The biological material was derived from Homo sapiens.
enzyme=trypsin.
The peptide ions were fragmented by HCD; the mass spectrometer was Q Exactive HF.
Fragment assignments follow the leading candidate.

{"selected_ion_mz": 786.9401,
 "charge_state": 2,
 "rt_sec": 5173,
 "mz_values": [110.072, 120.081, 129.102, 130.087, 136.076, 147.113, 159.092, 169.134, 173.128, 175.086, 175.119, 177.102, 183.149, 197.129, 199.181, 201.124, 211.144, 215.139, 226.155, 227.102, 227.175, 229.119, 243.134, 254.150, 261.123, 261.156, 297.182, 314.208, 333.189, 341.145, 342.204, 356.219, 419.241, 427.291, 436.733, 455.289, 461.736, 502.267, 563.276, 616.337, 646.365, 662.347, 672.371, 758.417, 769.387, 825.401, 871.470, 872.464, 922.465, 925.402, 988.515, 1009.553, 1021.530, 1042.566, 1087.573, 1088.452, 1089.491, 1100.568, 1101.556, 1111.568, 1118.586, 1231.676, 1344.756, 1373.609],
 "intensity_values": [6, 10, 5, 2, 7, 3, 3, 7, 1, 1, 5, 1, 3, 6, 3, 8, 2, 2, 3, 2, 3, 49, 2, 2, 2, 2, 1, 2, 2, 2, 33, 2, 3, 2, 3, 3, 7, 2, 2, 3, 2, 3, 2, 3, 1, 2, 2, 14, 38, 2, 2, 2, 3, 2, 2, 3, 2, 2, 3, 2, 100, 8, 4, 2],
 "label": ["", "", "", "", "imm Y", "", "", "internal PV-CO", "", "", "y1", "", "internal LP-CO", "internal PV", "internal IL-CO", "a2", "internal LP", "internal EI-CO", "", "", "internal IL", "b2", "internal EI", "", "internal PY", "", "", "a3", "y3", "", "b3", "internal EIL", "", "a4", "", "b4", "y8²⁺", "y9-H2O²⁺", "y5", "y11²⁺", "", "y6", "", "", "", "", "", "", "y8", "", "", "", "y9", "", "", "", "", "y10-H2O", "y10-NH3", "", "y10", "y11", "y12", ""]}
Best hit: VEILPVPYVTEASR - 0.99
Modified residues: none | Calculated monoisotopic mass: 1571.8559 Da | Intensity explained: 77% | Organism: Homo sapiens | Measured neutral mass: 1571.866 Da | Order taken from the database: V1-E2, P7-Y8, T10-E11, A12-S13